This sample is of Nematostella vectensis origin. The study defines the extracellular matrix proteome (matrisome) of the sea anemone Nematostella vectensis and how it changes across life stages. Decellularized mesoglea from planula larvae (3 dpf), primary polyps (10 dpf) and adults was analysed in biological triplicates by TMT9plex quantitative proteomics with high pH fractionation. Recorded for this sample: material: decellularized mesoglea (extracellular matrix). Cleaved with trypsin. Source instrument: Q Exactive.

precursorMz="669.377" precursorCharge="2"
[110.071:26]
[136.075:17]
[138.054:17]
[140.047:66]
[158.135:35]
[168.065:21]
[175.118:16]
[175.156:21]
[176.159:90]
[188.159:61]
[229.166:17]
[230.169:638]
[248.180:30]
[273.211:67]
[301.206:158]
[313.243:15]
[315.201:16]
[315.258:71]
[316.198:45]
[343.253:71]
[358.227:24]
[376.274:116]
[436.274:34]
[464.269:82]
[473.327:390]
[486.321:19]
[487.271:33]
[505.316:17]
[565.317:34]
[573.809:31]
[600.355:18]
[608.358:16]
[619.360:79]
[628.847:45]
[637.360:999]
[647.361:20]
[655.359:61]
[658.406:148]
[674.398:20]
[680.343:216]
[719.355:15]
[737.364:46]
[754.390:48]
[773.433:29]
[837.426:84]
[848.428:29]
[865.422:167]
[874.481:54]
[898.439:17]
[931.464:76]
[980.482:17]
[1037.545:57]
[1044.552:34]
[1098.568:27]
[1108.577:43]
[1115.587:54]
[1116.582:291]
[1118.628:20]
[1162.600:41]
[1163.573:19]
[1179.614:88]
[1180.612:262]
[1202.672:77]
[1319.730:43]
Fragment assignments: y1+ +K(tmt) 376.274 | y2+ +P 473.327 | y4+ +GQ 658.406 | y5+ +D 773.433 | y6+ +T 874.481 | y7+ +Y 1037.545 | b1+ +(tmt)-A 301.206 | b2+ +Y 464.269 | b3+ +T 565.317 | b4+ +D 680.343 | b5+ +G 737.364 | b6+ +Q 865.422 | b5-H2O+ 719.355 | a1+ 273.211 | a2+ 436.274 | a6+ 837.426 | immonium Y 136.075 | cleaved tag 230.169
Candidates:
  (tmt)-AYTDGQPK(tmt) - 99%
Calculated monoisotopic mass: 1336.7393 Da
Share of listed intensity explained: 42%
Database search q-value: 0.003
Cleavage: one end was not made by the enzyme